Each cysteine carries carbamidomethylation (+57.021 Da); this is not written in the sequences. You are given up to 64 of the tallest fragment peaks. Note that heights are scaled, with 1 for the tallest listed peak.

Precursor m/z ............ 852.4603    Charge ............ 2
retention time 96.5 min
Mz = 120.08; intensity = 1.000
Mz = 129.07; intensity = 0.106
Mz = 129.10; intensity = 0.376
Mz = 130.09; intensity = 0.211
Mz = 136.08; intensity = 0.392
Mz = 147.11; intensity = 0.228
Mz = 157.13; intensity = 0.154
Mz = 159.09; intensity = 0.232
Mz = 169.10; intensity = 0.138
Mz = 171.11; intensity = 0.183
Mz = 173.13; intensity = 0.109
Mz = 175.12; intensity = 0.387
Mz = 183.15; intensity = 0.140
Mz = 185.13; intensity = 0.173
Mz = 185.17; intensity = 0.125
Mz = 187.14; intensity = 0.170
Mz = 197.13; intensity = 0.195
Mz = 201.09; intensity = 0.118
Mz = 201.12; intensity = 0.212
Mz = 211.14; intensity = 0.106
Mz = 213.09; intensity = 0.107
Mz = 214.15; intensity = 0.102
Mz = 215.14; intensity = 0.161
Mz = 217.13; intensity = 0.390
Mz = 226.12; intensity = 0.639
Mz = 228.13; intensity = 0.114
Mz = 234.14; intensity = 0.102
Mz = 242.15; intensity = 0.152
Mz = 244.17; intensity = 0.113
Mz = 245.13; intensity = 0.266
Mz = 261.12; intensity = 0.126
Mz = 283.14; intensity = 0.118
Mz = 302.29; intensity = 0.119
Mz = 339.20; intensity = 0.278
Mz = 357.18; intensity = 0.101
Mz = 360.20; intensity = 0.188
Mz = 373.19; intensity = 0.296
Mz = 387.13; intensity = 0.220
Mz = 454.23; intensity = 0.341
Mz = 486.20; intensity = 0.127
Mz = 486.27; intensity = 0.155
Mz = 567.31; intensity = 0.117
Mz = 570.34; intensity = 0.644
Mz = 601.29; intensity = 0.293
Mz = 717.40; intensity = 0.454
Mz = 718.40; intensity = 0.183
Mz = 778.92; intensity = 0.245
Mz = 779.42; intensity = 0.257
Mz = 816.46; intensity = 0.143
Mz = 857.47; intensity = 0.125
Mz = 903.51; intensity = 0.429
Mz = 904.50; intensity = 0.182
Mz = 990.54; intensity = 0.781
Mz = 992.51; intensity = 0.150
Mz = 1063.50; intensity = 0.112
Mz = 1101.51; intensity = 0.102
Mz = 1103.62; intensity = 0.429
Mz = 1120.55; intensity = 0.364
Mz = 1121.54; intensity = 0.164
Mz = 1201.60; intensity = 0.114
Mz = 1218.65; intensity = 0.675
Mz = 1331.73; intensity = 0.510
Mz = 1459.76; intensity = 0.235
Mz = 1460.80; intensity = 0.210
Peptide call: FPQLDLSSVFPIGQR 0.99
Mods: none; Molecular formula: C79H122N20O22; Theoretical neutral mass: 1702.9043 Da; Precursor error: +1.1 ppm; Bonds covered: 11 of 14; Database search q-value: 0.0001; Protein match: Possible NAD/NADP octopine/nopaline dehydrogenase (Esi_0168_0037, D8LGI9); Observed mass: 1702.906 Da; Order taken from the database: S8-V9, P11-I12, G13-Q14
Annotation: 120.08 immonium F; 171.11 int IG; 173.13 int LS-CO; 175.12 y1; 183.15 int PI-CO; 201.12 int LS; 211.14 int PI; 214.15 int QL-CO; 217.13 a2; 226.12 int PQ; 242.15 int QL; 245.13 b2; 339.20 int PQL; 357.18 int QLD; 360.20 y3; 373.19 b3; 454.23 int PQLD; 486.27 b4; 567.31 int PQLDL; 570.34 y5; 601.29 b5; 717.40 y6; 778.92 y14++; 779.42 y14++ isotope; 903.51 y8; 990.54 y9; 1103.62 y10; 1218.65 y11; 1331.73 y12

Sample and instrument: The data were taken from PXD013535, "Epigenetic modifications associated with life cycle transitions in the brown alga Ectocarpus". The sample derives from Ectocarpus siliculosus. Recorded for this sample: strain: Ec32; material: histones from isolated nuclei; extract: acid-extracted histones, SDS-PAGE gel band, protease digest. Protease for the digest: trypsin. Spectra were recorded on Q Exactive HF-X using HCD fragmentation.